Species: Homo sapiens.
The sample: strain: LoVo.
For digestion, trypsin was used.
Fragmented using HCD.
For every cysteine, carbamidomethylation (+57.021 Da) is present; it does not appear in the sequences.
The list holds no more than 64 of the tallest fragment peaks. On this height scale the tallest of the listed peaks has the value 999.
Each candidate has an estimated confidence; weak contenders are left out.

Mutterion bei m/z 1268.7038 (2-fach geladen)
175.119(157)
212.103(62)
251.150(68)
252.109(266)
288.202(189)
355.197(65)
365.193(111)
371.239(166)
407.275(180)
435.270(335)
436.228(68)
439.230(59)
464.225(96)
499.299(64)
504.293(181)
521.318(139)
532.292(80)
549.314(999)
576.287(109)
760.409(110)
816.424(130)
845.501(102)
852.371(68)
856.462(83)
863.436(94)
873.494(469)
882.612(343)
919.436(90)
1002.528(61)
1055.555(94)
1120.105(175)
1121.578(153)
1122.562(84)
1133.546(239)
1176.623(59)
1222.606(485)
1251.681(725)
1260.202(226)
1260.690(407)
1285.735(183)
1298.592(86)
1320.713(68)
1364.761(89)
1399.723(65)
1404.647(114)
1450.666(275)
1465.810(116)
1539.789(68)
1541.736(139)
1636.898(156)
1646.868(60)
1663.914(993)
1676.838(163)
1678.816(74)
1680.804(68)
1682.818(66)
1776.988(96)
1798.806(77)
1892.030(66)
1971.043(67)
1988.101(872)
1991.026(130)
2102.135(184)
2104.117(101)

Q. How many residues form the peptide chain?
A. Peptide length = 23 residues.

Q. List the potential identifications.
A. LAIHNPNLPTTLPVNSQNIQPVR (almost certain)

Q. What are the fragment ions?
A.
- y1 +R, 175.119
- y3 +PV, 371.239
- y4 +Q, 499.299
- y9, 1055.555
- y11 +PV, 1251.681
- y12 +L, 1364.761
- y13 +T, 1465.810
- y15 +PT, 1663.914
- y16 +L, 1776.988
- y18 +PN, 1988.101
- y19 +N, 2102.135
- y20(2+) +H, 1120.105
- b4, 435.270
- b5 +N, 549.314
- b7 +PN, 760.409
- b8 +L, 873.494
- b12, 1285.735
- y15-NH3, 1646.868
- y18-NH3, 1971.043
- b5-NH3, 532.292
- b8-NH3, 856.462
- a4, 407.275
- a5, 521.318
- a8, 845.501
- parent-NH3(2+), 1260.202
- internal NP, 212.103
- internal IH, 251.150
- internal HN, 252.109
- internal IHN, 365.193
- internal AIHN, 436.228
- internal NPNL, 439.230

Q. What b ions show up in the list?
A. b4, b5, b7, b8 and b12.

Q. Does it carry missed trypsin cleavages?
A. No missed cleavages.

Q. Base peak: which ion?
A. You are looking at b5 at m/z 549.314, which corresponds to the first 5 residues (LAIHN), charge 1+.